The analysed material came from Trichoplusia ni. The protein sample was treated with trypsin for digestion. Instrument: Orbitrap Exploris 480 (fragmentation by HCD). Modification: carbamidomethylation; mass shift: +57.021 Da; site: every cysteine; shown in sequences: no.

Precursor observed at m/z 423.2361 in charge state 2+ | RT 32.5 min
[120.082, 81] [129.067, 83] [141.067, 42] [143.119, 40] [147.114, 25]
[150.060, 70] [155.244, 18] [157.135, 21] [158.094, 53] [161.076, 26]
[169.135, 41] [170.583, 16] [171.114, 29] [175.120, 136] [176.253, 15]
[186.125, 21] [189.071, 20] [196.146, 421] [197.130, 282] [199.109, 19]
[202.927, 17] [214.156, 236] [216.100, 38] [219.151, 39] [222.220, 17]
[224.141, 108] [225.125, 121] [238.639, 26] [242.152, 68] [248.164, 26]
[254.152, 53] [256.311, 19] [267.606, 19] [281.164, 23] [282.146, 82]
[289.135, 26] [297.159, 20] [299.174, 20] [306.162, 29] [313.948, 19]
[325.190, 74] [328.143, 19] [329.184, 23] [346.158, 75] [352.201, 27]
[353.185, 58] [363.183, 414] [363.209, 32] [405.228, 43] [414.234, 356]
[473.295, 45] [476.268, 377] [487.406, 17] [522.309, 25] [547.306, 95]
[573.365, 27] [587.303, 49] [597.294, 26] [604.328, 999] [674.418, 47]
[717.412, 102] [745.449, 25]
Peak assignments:
internal GA: 129.067
internal LG-CO: 143.119
y1-NH3: 158.094
internal GM-CO: 161.076
internal LG: 171.114
y1: 175.120
internal GM: 189.071
a2: 214.156
b2-H2O: 224.141
b2-NH3: 225.125
y4²⁺: 238.639
b2: 242.152
b3-H2O: 281.164
b3-NH3: 282.146
y2-NH3: 289.135
b3: 299.174
y2: 306.162
y3-NH3: 346.158
b4-H2O: 352.201
b4-NH3: 353.185
y3: 363.183
prec-H2O²⁺: 414.234
y4: 476.268
b6-H2O: 522.309
y5: 547.306
y6-NH3: 587.303
y6: 604.328
y7: 717.412
Match: QLGALGMR (firm)
Elemental formula: C35H64N12O10S; Theoretical neutral mass: 844.4589 Da; Error: -1.5 ppm; Bonds covered: 7 of 7; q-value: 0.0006; Observed mass: 844.458 Da; Order not fixed by the main ion series: none